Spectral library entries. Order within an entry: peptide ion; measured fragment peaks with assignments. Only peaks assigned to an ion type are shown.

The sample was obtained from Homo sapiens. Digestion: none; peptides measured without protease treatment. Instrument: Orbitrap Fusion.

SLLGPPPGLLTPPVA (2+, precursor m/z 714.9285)
169.134 7 internal PV-CO
173.129 7 a2
197.129 5 internal PV
201.124 6 b2
286.177 10 y3
294.181 8 internal PPV
314.206 6 b3
371.228 6 b4
383.230 80 y4
484.278 6 y5
575.359 6 internal PPPGLL
705.925 7 precursor-H2O++
832.496 7 b9
945.581 10 b10
1028.620 11 b11-H2O
1046.627 100 b11
1339.802 35 b14
Confidence in the match: almost certain

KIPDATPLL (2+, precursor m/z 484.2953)
84.080 13 immonium K-NH3
86.096 85 immonium L/I
132.101 45 y1
183.149 23 internal IP-CO
185.092 2 internal PD-CO
211.144 15 internal IP
213.087 8 internal PD
214.192 3 a2
227.175 2 y2-H2O
242.186 8 b2
245.186 6 y2
270.145 2 internal ATP
284.124 13 internal PDA
342.239 35 y3
385.172 22 internal PDAT
443.287 7 y4
454.266 4 b4
525.302 10 b5
595.309 4 internal PDATPL
598.357 14 a6
608.341 31 b6-H2O
626.351 60 b6
705.392 19 b7-H2O
723.405 31 b7
726.402 26 y7
808.492 19 a8
818.476 5 b8-H2O
836.487 100 b8
967.583 72 precursor
Confidence in the match: almost certain

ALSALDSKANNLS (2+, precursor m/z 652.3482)
157.133 10 a2
159.076 2 internal SA
185.128 8 b2
201.123 1 y2-H2O
216.134 2 internal SK
219.134 1 y2
254.150 4 b3-H2O
272.160 4 b3
325.187 6 b4-H2O
343.197 3 b4
456.283 3 b5
534.771 2 b11-NH3++
590.823 2 b12-H2O++
591.314 3 b12-NH3++
733.385 4 y7
848.410 12 y8
961.497 4 y9
971.517 7 b10
1085.559 27 b11
1119.561 6 y11
1198.643 34 b12
1303.683 100 precursor
Confidence in the match: almost certain

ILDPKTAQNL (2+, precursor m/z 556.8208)
84.081 3 immonium K-NH3
86.097 34 immonium L/I
87.056 1 immonium N
101.071 1 immonium Q
132.102 1 y1
199.182 16 a2
226.156 3 internal PK
227.176 12 b2
229.120 2 y2-NH3
246.146 3 y2
327.204 1 internal PKT
341.184 1 internal DPK
342.204 7 b3
442.230 1 internal DPKT
443.736 1 y8++
526.299 2 internal PKTAQ
547.816 1 precursor-H2O++
640.341 2 internal PKTAQN
753.428 1 y7-H2O
754.409 5 y7-NH3
771.436 30 y7
867.492 7 b8
869.434 3 y8-NH3
886.462 25 y8
981.536 7 b9
982.520 8 y9-NH3
999.546 4 y9
1112.633 100 precursor
Confidence in the match: almost certain

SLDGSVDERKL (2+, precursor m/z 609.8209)
173.129 9 a2
201.124 2 b2
416.298 1 y3
545.341 5 y4
660.368 3 y5
759.436 2 y6
846.466 2 y7
903.487 8 y8
1000.505 1 y9-H2O
1018.515 13 y9
1218.633 100 precursor
Confidence in the match: almost certain